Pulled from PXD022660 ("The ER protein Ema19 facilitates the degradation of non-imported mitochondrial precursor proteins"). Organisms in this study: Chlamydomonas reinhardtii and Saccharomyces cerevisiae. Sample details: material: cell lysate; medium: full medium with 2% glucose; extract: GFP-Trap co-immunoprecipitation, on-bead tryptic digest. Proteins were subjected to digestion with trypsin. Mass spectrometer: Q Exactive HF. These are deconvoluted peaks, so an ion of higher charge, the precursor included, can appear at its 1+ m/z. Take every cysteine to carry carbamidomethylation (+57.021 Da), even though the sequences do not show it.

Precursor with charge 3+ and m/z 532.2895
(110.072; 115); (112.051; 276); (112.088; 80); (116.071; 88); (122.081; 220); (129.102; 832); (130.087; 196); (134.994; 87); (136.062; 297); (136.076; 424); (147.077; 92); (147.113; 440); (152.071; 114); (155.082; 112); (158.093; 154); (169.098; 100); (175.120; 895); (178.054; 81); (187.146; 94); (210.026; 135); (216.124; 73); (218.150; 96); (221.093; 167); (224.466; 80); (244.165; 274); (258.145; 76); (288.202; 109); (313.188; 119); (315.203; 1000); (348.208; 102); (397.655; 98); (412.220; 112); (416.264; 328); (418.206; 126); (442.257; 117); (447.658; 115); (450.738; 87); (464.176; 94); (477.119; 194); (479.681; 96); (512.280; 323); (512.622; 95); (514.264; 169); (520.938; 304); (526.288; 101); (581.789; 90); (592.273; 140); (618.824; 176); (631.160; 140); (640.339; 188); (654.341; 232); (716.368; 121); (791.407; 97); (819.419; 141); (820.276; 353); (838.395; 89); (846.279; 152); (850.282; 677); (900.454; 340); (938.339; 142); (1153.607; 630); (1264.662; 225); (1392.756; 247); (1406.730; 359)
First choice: (carb)-KNRPRPSGNEGAIR
ID confidence: 50%
Other candidates: K(carb)NRPRPSGNEGAIR (confidence 10%)
Same sequence; the site is what is uncertain.
Neutral mass: 1593.847 Da
Fragment matches for the leading candidate:
(110.072; 115) ?; (112.051; 276) ?; (112.088; 80) Imm-R-NH3; (116.071; 88) ?; (122.081; 220) ?; (129.102; 832) ?; (130.087; 196) ?; (134.994; 87) ?; (136.062; 297) ?; (136.076; 424) ?; (147.077; 92) ?; (147.113; 440) ?; (152.071; 114) ?; (155.082; 112) ?; (158.093; 154) y_1-NH3; (169.098; 100) ?; (175.120; 895) y_1; (178.054; 81) ?; (187.146; 94) ?; (210.026; 135) ?; (216.124; 73) ?; (218.150; 96) ?; (221.093; 167) ?; (224.466; 80) ?; (244.165; 274) ?; (258.145; 76) ?; (288.202; 109) y_2; (313.188; 119) ?; (315.203; 1000) ?; (348.208; 102) b_5²⁺; (397.655; 98) ?; (412.220; 112) ?; (416.264; 328) y_4; (418.206; 126) ?; (442.257; 117) b_3; (447.658; 115) ?; (450.738; 87) y_9²⁺; (464.176; 94) ?; (477.119; 194) ?; (479.681; 96) ?; (512.280; 323) ?; (512.622; 95) ?; (514.264; 169) ?; (520.938; 304) ?; (526.288; 101) parent-H2O³⁺; (581.789; 90) b_10-NH3²⁺; (592.273; 140) ?; (618.824; 176) b_11²⁺; (631.160; 140) ?; (640.339; 188) ?; (654.341; 232) b_12²⁺; (716.368; 121) y_7; (791.407; 97) ?; (819.419; 141) ?; (820.276; 353) ?; (838.395; 89) ?; (846.279; 152) ?; (850.282; 677) ?; (900.454; 340) y_9; (938.339; 142) ?; (1153.607; 630) y_11; (1264.662; 225) ?; (1392.756; 247) ?; (1406.730; 359) y_13-NH3